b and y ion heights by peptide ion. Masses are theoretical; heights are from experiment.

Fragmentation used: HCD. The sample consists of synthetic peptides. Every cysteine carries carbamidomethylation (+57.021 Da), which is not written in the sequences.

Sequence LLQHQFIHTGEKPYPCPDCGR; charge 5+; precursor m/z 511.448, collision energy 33
175.119	14	y1
196.589	2	y3++
227.175	20	b2
232.140	24	y2
246.650	1	b4++
302.629	23	y5++
355.234	3	b3
382.644	1	y6++
384.214	1	b6++
392.171	100	y3
431.171	10	y7++
492.293	4	b4
507.198	32	y4
509.285	7	b8++
510.612	3	b13+++
558.577	2	y14+++
559.809	3	b9++
564.967	6	b14+++
588.320	8	b10++
597.318	6	b15+++
604.251	77	y5
620.352	5	b5
625.276	2	y10++
650.661	11	b16+++
652.841	10	b11++
733.667	4	y18+++
764.281	6	y6
765.415	2	b13++
767.420	6	b6
768.832	4	y13++
837.362	2	y14++
846.946	3	b14++
861.334	13	y7
880.504	6	b7
967.438	2	y16++
1121.450	5	y9

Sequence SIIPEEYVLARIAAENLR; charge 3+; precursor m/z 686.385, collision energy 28
175.119	1	y1
201.123	24	b2
314.207	6	b3
402.246	1	y3
471.778	1	y8++
507.296	1	y9++
563.838	1	y10++
602.326	1	y5
613.372	2	y11++
673.363	1	y6
694.904	4	y12++
759.425	7	y13++
786.447	1	y7
823.947	6	y14++
872.473	100	y15++
929.015	13	y16++

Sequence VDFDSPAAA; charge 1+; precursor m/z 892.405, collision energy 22
161.092	1	y2
215.103	1	b2
232.129	1	y3
329.182	100	y4
362.171	1	b3
416.214	15	y5
477.198	2	b4
531.241	3	y6
564.230	16	b5
661.283	6	b6
678.309	6	y7
732.320	23	b7
793.336	1	y8
803.357	67	b8

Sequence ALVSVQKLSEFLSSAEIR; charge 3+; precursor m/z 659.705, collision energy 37
175.119	20	y1
185.128	56	b2
284.197	10	b3
288.203	35	y2
371.229	5	b4
417.246	7	y3
470.297	2	b5
488.283	13	y4
575.315	35	y5
598.356	3	b6
626.333	3	y11++
662.347	100	y6
690.380	5	y12++
726.451	2	b7
745.417	5	b14++
754.409	5	y13++
775.431	33	y7
803.944	1	y14++
839.535	4	b8
847.460	3	y15++
896.994	2	y16++
922.499	23	y8
926.567	2	b9
1051.542	11	y9
1055.609	7	b10
1138.574	41	y10
1202.678	2	b11
1251.658	27	y11
1379.753	10	y12
1507.812	2	y13

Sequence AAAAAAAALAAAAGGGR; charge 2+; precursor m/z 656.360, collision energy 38
143.081	46	b2
175.119	56	y1
214.119	100	b3
232.140	6	y2
285.156	100	b4
346.183	18	y4
356.193	68	b5
417.220	18	y5
427.230	59	b6
488.258	25	y6
498.267	37	b7
559.295	48	y7
569.304	20	b8
630.332	71	y8
682.388	9	b9
743.416	59	y9
814.453	76	y10
885.490	67	y11
956.527	61	y12
1027.564	35	y13

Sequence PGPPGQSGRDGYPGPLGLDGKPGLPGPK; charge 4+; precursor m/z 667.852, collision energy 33
136.074	50	imm(Y)
147.113	18	y1
155.081	62	b2
244.166	19	y2
252.134	12	b3
256.166	4	y5++
301.187	7	y3
333.203	18	y7++
398.240	56	y4
425.761	8	y9++
483.274	4	y10++
500.624	4	y16+++
568.327	13	y12++
585.270	28	b12++
621.299	6	b7
662.307	41	b14++
665.398	100	y7
668.669	20	b21+++
673.396	9	y14++
678.321	5	b8
750.433	18	y16++
767.376	8	b16++
795.887	12	b17++
806.424	16	y25+++
834.422	7	b9
838.775	13	y26+++
850.515	11	y9
852.429	6	b18++
965.541	13	y10
1135.647	6	y12
1169.533	6	b12

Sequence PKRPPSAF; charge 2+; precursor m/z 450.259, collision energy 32
166.086	77	y1
226.155	10	b2
237.123	19	y2
240.158	2	b4++
288.684	5	b5++
332.200	16	b6++
367.719	40	b7++
382.256	27	b3
401.732	5	y7++
421.208	6	y4
479.309	6	b4
518.261	34	y5
576.362	2	b5
663.394	12	b6
674.362	69	y6
734.431	46	b7
802.457	100	y7

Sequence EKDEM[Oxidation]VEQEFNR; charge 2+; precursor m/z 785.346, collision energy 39
175.119	66	y1
258.145	13	b2
289.162	26	y2
373.172	33	b3
436.230	58	y3
439.184	5	b7++
502.214	10	b4
565.273	37	y4
641.269	2	b10++
649.250	4	b5
693.331	82	y5
720.825	2	y11++
748.318	6	b6
822.374	100	y6
921.442	82	y7
1068.478	5	y8
1197.521	3	y9
1312.547	5	y10

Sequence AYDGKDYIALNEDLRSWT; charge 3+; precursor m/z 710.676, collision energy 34
120.066	48	y1
235.108	24	b2
350.135	14	b3
393.177	23	y3
535.251	16	b5
549.278	30	y4
650.278	21	b6
662.362	100	y5
777.389	65	y6
813.341	71	b7
906.432	47	y7
926.425	36	b8
997.463	60	b9
1020.474	97	y8
1133.559	34	y9
1204.596	24	y10

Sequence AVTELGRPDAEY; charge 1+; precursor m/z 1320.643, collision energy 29
401.203	7	b4
514.287	6	b5
594.241	18	y5
727.410	32	b7
920.447	21	y8
939.489	100	b9
1010.527	7	b10
1049.490	3	y9
1139.569	30	b11

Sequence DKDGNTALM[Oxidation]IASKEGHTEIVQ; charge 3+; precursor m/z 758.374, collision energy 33
147.076	100	y1
244.129	22	b2
246.145	15	y2
359.156	9	b3
408.198	3	b8++
481.716	8	b9++
520.772	6	y9++
702.305	10	b7
783.400	5	y7
815.389	9	b8
893.425	5	b17++
957.947	4	b18++
962.425	7	b9
1040.537	6	y9